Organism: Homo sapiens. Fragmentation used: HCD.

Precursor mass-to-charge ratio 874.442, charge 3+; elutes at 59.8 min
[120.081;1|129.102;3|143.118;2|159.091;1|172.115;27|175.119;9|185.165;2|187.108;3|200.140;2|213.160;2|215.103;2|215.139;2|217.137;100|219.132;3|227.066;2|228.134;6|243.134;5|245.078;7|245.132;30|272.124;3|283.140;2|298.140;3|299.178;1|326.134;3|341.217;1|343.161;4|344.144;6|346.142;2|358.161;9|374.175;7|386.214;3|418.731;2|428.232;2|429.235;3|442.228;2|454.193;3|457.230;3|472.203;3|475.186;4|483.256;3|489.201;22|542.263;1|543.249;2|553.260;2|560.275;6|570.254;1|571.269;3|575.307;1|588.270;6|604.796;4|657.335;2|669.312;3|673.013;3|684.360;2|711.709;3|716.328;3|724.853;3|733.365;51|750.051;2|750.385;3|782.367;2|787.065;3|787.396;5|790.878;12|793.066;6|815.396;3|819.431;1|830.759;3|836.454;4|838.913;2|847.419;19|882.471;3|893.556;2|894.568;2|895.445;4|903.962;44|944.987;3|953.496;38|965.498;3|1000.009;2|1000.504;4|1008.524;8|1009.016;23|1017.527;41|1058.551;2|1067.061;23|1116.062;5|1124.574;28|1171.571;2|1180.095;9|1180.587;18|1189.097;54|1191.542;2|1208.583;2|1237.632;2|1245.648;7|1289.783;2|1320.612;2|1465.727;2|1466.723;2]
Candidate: MIEDVQVLLDKENEEMLFNRR
Reliability: high
Other contenders: none in contention
Chemical formula: C112H185N31O37S2 | Calculated mass: 2620.2989 Da | Explained intensity: 87% | Bonds covered: 15 of 20 | Protein's organism: Homo sapiens | Residues the ladder does not order: N13-E14, M16-R20
Annotated peaks:
immonium F 120.08
y1 175.12
internal VL-CO 185.17
internal DV-CO 187.11
internal VQ-CO 200.14
internal VL 213.16
internal DV 215.10
internal IE-CO 215.14
a2 217.14
internal ED-H2O 227.07
internal VQ 228.13
internal IE 243.13
internal ED 245.08
b2 245.13
internal EDV-H2O 326.13
internal QVL 341.22
internal DVQ 343.16
internal EDV 344.14
internal IED 358.16
b3 374.18
y6²⁺ 418.73
y3-NH3 428.23
internal DVQV 442.23
internal IEDV 457.23
internal EDVQ 472.20
y7²⁺ 483.26
b4 489.20
a5 560.28
b5-H2O 570.25
y4-NH3 575.31
b5 588.27
y9²⁺ 604.80
y10²⁺ 669.31
b6 716.33
y11-NH3²⁺ 724.85
y11²⁺ 733.37
y18³⁺ 750.05
y18³⁺ isotope 750.39
y12-NH3²⁺ 782.37
a7 787.40
y12²⁺ 790.88
y19³⁺ 793.07
b7 815.40
y6-NH3 819.43
y20³⁺ 830.76
y6 836.45
y13-NH3²⁺ 838.91
y13²⁺ 847.42
y14-NH3²⁺ 895.45
y14²⁺ 903.96
y15-NH3²⁺ 944.99
y15²⁺ 953.50
y7 965.50
y16-H2O²⁺ 1008.52
y16-NH3²⁺ 1009.02
y16²⁺ 1017.53
y17-NH3²⁺ 1058.55
y17²⁺ 1067.06
y18-NH3²⁺ 1116.06
y18²⁺ 1124.57
y19-H2O²⁺ 1180.10
y19-NH3²⁺ 1180.59
y19²⁺ 1189.10
y9 1208.58
y20²⁺ 1245.65
y10-NH3 1320.61
y11 1465.73
y11 isotope 1466.72